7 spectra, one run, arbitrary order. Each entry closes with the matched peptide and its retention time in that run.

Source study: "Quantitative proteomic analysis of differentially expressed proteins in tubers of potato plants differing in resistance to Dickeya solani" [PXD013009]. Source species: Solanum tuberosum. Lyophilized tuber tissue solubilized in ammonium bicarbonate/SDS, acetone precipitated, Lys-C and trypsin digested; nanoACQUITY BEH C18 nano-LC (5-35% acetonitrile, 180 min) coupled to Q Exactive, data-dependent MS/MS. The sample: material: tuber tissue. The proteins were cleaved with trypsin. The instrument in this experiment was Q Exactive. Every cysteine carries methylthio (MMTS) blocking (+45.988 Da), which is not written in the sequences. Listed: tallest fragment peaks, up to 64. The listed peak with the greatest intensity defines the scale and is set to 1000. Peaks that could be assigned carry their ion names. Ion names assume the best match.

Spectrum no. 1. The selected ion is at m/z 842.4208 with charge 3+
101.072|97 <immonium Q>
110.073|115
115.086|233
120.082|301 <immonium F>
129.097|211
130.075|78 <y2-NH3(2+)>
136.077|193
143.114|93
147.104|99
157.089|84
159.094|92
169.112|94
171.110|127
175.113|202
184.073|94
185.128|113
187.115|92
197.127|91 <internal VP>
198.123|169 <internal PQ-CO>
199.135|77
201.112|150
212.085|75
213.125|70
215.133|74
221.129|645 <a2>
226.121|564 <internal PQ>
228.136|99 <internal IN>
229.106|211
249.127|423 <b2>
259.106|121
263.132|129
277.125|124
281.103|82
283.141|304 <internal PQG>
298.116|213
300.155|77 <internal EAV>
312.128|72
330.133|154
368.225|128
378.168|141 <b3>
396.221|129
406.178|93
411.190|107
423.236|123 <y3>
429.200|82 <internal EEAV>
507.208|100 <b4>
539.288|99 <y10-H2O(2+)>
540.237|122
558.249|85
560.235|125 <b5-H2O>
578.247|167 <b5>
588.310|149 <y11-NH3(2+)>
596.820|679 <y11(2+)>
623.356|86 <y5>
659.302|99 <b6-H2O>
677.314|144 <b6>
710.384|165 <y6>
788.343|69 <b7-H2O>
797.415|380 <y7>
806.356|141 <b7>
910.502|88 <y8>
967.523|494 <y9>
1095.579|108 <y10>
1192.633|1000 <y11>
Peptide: TFEEAVEINNSVPQGLSSSIFTR (99%)
Recorded at 108.4 min

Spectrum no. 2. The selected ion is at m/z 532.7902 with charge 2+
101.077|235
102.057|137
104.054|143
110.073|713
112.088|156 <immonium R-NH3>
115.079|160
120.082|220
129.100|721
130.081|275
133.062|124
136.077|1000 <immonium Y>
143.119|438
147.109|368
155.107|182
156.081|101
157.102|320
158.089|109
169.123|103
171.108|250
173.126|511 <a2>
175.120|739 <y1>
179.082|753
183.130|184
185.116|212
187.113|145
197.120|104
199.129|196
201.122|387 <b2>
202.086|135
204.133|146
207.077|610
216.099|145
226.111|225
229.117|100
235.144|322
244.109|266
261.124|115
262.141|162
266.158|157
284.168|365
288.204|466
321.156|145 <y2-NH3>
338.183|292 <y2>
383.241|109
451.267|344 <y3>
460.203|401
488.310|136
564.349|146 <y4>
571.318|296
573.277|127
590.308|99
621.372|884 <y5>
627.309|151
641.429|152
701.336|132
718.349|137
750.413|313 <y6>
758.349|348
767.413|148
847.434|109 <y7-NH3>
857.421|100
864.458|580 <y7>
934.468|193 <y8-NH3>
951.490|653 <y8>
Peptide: LSNEGLIYR (99%)
Recorded at 50.6 min

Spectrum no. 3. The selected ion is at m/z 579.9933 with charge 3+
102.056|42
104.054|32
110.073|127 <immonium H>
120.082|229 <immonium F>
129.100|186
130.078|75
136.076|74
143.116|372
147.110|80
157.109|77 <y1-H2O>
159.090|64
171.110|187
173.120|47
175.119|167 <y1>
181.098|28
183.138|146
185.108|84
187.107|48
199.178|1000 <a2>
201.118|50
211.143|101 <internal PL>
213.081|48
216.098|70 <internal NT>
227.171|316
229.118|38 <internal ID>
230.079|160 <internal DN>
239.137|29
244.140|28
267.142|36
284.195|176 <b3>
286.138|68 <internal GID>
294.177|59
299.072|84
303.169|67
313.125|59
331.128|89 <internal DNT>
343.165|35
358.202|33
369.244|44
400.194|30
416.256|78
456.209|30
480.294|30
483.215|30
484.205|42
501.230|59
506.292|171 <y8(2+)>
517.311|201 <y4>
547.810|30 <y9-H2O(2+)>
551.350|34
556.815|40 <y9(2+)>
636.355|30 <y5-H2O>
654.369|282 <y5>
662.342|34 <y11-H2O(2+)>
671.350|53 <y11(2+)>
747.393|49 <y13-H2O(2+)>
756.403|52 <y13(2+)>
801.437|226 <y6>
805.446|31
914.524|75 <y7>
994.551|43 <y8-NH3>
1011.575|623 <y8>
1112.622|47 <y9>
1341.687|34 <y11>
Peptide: LLGIDNTPLFHTLQR (99%)
Recorded at 106.8 min

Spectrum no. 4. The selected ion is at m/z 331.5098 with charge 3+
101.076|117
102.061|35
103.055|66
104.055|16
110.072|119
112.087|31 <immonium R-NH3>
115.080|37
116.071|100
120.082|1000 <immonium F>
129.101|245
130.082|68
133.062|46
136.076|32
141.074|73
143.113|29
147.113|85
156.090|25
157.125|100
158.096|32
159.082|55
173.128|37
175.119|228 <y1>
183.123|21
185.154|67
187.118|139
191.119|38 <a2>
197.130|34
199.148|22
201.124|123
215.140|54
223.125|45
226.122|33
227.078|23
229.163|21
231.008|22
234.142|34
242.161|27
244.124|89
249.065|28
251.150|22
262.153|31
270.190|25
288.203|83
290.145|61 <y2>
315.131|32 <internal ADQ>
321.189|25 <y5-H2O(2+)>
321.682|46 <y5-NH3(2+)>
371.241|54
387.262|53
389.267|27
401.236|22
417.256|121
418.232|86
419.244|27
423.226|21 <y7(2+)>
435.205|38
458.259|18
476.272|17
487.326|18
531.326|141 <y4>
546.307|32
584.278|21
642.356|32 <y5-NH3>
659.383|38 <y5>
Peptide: FADQLKDR (98%)
Recorded at 27.6 min

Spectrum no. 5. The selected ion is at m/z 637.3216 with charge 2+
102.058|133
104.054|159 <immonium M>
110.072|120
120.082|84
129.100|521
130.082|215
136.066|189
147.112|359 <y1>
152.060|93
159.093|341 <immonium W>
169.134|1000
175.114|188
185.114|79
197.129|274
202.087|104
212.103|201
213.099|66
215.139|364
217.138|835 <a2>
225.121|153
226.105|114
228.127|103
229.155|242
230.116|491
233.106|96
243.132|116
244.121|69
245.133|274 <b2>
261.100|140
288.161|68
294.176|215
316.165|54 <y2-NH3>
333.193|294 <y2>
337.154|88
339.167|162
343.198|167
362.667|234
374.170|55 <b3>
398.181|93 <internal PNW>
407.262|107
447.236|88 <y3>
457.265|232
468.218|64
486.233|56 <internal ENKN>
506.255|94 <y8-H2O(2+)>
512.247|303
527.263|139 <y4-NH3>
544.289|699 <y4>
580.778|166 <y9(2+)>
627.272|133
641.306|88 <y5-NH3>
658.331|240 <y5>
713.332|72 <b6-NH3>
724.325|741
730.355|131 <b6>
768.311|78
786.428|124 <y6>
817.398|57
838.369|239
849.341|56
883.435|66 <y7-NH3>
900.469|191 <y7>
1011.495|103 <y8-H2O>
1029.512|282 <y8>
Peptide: LMENKNPNWK (99%)
Recorded at 29.9 min

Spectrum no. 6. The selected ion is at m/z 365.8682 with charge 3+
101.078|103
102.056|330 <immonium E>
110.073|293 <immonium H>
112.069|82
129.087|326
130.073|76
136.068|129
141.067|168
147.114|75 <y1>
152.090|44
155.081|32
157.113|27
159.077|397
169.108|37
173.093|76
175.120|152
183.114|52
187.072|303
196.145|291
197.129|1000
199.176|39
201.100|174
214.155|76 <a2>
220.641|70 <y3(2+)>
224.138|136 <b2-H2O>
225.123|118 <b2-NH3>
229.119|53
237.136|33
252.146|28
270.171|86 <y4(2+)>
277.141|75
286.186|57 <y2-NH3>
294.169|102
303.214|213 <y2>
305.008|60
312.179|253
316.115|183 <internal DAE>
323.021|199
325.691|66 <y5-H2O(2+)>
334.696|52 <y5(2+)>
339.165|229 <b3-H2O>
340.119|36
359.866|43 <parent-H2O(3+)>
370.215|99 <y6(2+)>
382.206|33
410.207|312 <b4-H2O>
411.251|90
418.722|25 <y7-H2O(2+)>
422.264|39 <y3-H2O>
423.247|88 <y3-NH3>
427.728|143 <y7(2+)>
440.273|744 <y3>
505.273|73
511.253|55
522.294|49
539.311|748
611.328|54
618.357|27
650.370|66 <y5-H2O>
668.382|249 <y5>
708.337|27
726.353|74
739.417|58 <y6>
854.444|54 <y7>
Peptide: QLDAEVHRK (99%)
Recorded at 21.5 min

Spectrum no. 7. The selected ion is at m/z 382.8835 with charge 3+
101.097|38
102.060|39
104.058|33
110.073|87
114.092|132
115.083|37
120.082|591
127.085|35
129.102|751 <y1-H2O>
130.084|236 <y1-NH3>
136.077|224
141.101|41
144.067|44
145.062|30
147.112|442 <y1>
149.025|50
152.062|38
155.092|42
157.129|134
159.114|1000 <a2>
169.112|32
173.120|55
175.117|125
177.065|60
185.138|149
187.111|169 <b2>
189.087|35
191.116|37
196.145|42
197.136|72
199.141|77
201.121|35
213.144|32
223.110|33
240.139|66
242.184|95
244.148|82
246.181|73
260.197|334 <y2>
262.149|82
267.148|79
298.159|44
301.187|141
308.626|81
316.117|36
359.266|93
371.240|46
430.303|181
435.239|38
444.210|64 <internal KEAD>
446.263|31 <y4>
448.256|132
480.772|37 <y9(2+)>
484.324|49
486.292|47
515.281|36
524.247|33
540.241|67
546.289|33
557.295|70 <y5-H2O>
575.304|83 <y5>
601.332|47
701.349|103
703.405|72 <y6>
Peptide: SVGSLKEADLK (99%)
Recorded at 35.2 min